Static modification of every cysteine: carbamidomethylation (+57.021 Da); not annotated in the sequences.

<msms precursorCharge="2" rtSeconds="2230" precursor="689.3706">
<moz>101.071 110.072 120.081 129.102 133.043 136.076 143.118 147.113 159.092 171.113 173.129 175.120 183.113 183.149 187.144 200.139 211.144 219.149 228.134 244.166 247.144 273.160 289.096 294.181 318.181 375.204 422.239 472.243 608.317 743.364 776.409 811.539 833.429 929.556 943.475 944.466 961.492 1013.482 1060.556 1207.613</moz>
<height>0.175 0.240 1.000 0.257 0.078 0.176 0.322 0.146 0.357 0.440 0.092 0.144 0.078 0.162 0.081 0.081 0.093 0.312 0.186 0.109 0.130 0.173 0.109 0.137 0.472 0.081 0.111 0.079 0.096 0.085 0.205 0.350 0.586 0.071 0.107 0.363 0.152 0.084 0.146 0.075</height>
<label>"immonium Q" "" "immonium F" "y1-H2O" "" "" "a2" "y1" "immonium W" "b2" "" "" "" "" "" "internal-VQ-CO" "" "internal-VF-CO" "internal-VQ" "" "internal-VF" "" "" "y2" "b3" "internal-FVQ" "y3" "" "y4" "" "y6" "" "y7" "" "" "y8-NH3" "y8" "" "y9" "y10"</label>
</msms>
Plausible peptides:
* AVFVQGPAWQFK, probability 99%
Modifications: none; Error: +1.8 ppm; Share of listed intensity explained: 72%; Bond coverage: 9 of 11; Protein match: Parafibromin (CDC73, Q6P1J9); Location: 444-455; Organism: Homo sapiens; Neutral mass: 1376.727 Da; Order taken from the database: A1-V2, P7-A8

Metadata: The sample material stems from Homo sapiens. Experimental condition: run type: fraction series; strain: Hep3B; material: cells; health: hepatocellular carcinoma; method: Q Exactive, data-dependent LC-MS/MS; fraction: fraction 17. Fragmentation used: HCD.